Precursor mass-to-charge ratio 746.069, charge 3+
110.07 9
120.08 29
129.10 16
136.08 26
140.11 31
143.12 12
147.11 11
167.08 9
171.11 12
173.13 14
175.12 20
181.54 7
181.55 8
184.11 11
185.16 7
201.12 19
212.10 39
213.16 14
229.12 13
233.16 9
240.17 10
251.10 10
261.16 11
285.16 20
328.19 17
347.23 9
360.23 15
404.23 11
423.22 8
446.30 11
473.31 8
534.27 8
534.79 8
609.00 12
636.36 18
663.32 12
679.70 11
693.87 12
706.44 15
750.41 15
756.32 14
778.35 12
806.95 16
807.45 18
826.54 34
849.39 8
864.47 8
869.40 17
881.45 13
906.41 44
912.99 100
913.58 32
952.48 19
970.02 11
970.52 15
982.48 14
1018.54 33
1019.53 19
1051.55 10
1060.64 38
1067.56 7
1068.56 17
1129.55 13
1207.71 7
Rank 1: VTPNPDLLDLVQTADEK[Propionyl]RR
Confidence: 0.70
Fragment annotation: 175.12 y1 | 636.36 y10++ | 693.87 y11++ | 750.41 y12++ | 806.95 y13++ | 864.47 y14++ | 912.99 y15++ | 970.02 y16++ | 1018.54 y17++ | 201.12 b2 | 173.13 a2 | 328.19 int. DLV | 807.45 y13++ isotope | 970.52 y16++ isotope

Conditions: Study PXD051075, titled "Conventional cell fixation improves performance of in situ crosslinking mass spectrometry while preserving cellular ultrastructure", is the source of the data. The study's record names Escherichia coli and Homo sapiens. Sample conditions: strain: A549; material: cells; treatment: 4% formaldehyde fixation; dose: 1 mM labeling reagent; time: 30 min labeling; medium: Ham's F-12K with 10% FBS. The protease here was trypsin. These are HCD spectra acquired on Orbitrap Eclipse.